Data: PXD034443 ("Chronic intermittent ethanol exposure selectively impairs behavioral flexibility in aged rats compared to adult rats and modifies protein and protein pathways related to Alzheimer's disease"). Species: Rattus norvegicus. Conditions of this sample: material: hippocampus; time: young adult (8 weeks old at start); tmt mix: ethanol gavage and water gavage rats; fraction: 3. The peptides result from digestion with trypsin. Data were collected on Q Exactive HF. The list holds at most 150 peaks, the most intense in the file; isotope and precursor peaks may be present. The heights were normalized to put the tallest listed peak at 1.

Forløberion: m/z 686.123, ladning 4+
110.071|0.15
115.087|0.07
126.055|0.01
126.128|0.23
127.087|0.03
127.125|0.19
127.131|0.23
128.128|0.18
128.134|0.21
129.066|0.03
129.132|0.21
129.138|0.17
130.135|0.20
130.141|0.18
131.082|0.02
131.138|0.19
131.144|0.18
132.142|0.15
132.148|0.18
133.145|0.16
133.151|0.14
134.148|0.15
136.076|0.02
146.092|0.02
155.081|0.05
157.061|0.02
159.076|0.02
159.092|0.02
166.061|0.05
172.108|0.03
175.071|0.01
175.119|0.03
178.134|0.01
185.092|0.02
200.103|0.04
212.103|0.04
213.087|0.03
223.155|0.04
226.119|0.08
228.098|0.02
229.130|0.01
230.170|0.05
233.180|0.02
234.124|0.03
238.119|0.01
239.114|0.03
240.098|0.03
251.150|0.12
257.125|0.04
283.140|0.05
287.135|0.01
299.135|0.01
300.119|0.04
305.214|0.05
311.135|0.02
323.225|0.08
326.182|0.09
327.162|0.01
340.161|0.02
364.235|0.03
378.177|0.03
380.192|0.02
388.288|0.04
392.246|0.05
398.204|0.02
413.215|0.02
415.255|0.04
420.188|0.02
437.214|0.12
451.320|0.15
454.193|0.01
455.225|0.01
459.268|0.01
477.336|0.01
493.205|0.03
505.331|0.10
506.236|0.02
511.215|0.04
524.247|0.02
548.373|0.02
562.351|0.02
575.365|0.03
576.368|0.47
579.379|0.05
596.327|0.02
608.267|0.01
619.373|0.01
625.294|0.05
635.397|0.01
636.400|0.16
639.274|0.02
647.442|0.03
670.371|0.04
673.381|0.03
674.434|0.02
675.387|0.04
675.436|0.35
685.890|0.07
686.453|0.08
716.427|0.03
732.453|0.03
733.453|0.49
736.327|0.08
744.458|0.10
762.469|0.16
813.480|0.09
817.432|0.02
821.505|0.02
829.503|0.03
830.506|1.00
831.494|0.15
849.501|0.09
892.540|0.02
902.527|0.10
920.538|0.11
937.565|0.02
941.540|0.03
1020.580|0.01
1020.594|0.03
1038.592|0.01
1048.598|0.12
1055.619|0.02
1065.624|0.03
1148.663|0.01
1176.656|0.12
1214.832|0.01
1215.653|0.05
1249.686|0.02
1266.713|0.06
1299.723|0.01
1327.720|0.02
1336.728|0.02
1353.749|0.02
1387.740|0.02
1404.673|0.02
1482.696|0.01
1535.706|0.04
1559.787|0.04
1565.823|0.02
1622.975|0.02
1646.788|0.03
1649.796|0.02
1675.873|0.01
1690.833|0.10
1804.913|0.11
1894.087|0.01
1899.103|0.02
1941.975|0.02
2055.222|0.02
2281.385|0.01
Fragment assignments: 830.51 = y(5) | 733.45 = y(4) | 576.37 = b(3) | 675.44 = b(4) | 126.13 = reporter ion | 127.13 = reporter ion | 128.13 = reporter ion | 129.13 = reporter ion | 130.14 = reporter ion | 131.14 = reporter ion | 127.13 = reporter ion | 131.14 = reporter ion | 130.14 = reporter ion | 132.15 = reporter ion | 128.13 = reporter ion | 129.14 = reporter ion | 133.15 = reporter ion | 636.40 = y(3) | 762.47 = b(5) | 132.14 = reporter ion | 134.15 = reporter ion | 451.32 = y(1) | 831.49 = b(6)-18 | 133.15 = reporter ion | 437.21 = PGGPQ internal | 1048.60 = b(8) | 1176.66 = b(9) | 1804.91 = y(15)-17 | 920.54 = b(7) | 902.53 = b(7)-18 | 744.46 = b(5)-18 | 505.33 = b(2) | 813.48 = y(5)-17 | 849.50 = b(6) | 226.12 = QP internal | 1266.71 = y(10) | 283.14 = GPQ internal | 305.21 = intact tag | 155.08 = PG internal | 579.38 = y(2) | 392.25 = b(1) | 300.12 = PDS internal | 212.10 = PGG internal | 511.22 = PDSPGG internal | 257.13 = QQ internal | 200.10 = AQ internal | 172.11 = AQ-28 internal | 213.09 = PD internal | 716.43 = y(4)-17 | 941.54 = y(6)-17 | 127.09 = PG-28 internal | 647.44 = a(4) | 562.35 = y(2)-17 | 380.19 = GPQP internal | 159.08 = SA internal | 1249.69 = y(10)-17 | 1336.73 = y(11)-17 | 1055.62 = y(7) | 892.54 = a(7) | 1565.82 = y(13) | 548.37 = a(3) | 1353.75 = y(11) | 157.06 = SS-18 internal | 821.51 = a(6) | 185.09 = SP internal | 131.08 = SA-28 internal | 340.16 = GGPQ internal | 175.07 = SS internal | 454.19 = PDSPG internal | 299.14 = SPGG internal | 1148.66 = a(9) | 287.14 = SAQ internal | 1675.87 = y(14)-18 | 1038.59 = y(7)-17 | 477.34 = a(2) | 619.37 = y(3)-17 | 229.13 = QQ-28 internal
Putative peptide: (tmtpro)-SLAVSSAQQPDSPGGPQPPGQK(tmtpro) - 0.99
Theoretical neutral mass: 2740.4641 Da
Cleavages seen: 17 of 21
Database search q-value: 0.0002
Protein match: Intracellular hyaluronan-binding protein 4 (Habp4, A1L1K8)